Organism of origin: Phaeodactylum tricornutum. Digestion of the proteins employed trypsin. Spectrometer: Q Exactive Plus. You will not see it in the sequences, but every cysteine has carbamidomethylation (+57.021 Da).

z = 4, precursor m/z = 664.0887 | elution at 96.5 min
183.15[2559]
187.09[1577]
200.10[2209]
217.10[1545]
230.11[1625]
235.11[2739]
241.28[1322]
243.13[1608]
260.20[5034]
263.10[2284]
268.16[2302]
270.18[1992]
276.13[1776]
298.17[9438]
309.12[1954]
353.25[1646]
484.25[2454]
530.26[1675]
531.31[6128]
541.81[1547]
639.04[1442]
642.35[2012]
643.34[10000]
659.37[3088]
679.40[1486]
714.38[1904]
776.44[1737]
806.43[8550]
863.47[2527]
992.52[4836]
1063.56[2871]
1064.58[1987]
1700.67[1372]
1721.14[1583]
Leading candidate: FDPLGLAQVGSEQTFAWFQAAELK
P(correct): 0.90
Alternatives: n/a
PTMs: none; Monoisotopic mass: 2652.3224 Da; Mass error: +1.2 ppm; Explained intensity: 61%; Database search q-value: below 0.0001; Organism: Phaeodactylum tricornutum; Precursor neutral mass: 2652.326 Da
Identified fragments: [(260.20, "y2"), (531.31, "y5"), (659.37, "y6"), (806.43, "y7"), (992.52, "y8"), (1063.56, "y9"), (263.10, "b2"), (530.26, "b5"), (643.34, "b6"), (714.38, "b7"), (642.35, "y6-NH3"), (235.11, "a2"), (200.10, "int(AQ)"), (230.11, "int(QT)"), (243.13, "int(EL)"), (268.16, "int(PLG)"), (276.13, "int(FQ)")]